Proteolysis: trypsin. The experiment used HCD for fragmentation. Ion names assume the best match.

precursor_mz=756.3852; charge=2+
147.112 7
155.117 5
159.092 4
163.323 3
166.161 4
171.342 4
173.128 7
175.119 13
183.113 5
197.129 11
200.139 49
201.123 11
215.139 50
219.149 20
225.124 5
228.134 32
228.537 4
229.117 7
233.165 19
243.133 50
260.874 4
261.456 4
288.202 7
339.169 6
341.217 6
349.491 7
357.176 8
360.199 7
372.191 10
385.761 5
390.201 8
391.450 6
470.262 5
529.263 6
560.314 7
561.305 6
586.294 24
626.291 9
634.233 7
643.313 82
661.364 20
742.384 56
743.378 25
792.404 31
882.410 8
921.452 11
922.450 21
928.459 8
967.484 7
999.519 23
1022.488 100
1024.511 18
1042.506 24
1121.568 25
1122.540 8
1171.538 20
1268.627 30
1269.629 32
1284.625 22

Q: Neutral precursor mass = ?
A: From (m/z − 1.00728) × 2 we get 1510.756 Da.

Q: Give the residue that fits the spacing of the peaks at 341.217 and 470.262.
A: Gap: 129.045 | Match: glutamate (E) | Residue mass: 129.043

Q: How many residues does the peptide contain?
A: Length: 13 residues.

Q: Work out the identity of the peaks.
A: 175.119 (y1 +R); 360.199 (y3 +GQ); 586.294 (y5 +PE); 643.313 (y6 +G); 742.384 (y7 +V); 928.459 (y8 +W); 1042.506 (y9 +N); 1171.538 (y10 +E); 1284.625 (y11 +L); 228.134 (b2 +NI); 341.217 (b3 +L); 470.262 (b4 +E); 626.291 (y6-17); 200.139 (a2); 357.176 (internal LEN); 159.092 (immonium W)

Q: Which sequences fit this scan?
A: NILENWVGPEGQR (secure)